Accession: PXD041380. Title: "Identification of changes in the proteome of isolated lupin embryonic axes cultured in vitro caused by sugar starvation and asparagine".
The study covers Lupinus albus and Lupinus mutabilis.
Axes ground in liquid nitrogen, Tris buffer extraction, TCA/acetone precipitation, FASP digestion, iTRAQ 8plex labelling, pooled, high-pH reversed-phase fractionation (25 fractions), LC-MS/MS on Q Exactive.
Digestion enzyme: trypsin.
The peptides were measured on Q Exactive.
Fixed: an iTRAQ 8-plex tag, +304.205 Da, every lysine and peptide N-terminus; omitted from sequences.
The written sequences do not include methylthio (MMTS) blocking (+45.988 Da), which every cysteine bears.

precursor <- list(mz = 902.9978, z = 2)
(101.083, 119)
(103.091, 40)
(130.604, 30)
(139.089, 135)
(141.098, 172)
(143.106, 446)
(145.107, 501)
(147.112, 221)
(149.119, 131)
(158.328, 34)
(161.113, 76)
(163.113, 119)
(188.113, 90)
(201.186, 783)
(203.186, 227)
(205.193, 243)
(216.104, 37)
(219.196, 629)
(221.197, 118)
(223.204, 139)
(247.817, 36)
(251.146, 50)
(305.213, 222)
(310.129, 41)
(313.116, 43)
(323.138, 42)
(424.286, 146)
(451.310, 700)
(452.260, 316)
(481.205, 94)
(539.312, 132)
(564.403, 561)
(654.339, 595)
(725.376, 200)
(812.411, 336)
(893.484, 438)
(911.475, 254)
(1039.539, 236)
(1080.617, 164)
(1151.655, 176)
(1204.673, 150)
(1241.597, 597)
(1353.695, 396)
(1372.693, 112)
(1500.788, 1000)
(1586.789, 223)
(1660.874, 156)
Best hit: FSDASVQSDIK (99%)
Formula: C65[13C]14H129N19[15N]2O26 | Error: -1.0 ppm | Bond coverage: 9 of 10 | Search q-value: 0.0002 | Neutral mass: 1803.981 Da | Order not fixed by the main ion series: S8-D9
Ion assignments:
(101.083, 119) = ?
(103.091, 40) = ?
(130.604, 30) = ?
(139.089, 135) = ?
(141.098, 172) = ?
(143.106, 446) = ?
(145.107, 501) = ?
(147.112, 221) = ?
(149.119, 131) = ?
(158.328, 34) = ?
(161.113, 76) = ?
(163.113, 119) = ?
(188.113, 90) = ?
(201.186, 783) = ?
(203.186, 227) = ?
(205.193, 243) = ?
(216.104, 37) = ?
(219.196, 629) = ?
(221.197, 118) = ?
(223.204, 139) = ?
(247.817, 36) = ?
(251.146, 50) = ?
(305.213, 222) = tag ion
(310.129, 41) = ?
(313.116, 43) = ?
(323.138, 42) = ?
(424.286, 146) = a(1)+
(451.310, 700) = y(1)+
(452.260, 316) = ?
(481.205, 94) = ?
(539.312, 132) = b(2)+
(564.403, 561) = y(2)+
(654.339, 595) = b(3)+
(725.376, 200) = b(4)+
(812.411, 336) = b(5)+
(893.484, 438) = ?
(911.475, 254) = b(6)+
(1039.539, 236) = b(7)+
(1080.617, 164) = y(7)+
(1151.655, 176) = y(8)+
(1204.673, 150) = ?
(1241.597, 597) = b(9)+
(1353.695, 396) = y(10)+
(1372.693, 112) = ?
(1500.788, 1000) = ?
(1586.789, 223) = ?
(1660.874, 156) = ?